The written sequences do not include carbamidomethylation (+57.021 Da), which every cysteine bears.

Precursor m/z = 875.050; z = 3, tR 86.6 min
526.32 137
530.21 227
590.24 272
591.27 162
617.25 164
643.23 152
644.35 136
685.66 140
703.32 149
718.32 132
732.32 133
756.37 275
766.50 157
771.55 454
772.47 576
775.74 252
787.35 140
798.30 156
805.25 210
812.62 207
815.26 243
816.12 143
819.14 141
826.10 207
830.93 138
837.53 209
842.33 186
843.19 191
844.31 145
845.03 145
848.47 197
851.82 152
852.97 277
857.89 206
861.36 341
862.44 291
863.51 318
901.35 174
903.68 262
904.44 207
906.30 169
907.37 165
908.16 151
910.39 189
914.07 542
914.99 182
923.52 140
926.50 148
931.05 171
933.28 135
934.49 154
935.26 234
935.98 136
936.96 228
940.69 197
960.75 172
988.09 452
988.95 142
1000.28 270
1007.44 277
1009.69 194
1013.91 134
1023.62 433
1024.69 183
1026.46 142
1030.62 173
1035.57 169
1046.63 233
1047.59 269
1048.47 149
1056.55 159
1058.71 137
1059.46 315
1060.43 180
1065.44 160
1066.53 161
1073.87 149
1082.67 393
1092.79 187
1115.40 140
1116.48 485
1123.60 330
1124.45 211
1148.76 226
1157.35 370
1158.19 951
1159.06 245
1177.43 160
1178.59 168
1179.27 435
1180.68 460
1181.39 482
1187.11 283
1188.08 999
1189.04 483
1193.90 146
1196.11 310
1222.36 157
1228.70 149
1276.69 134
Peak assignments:
933.28 → y8
805.25 → b7
1059.46 → b20^2
1181.39 → b22^2 +DE
Likeliest peptide: FTEQVEAAVEALSSDP(ox)AQPMDENE
Est. probability: 25%
Also possible: FTEQVEAAVEALSSDPAQPM(ox)DENE 5%
Localization is not certain.
Neutral mass: 2622.128 Da

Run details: Proteins were cut into peptides with trypsin. Frag. method: CID. Expect fragment mass errors of up to 0.5 m/z.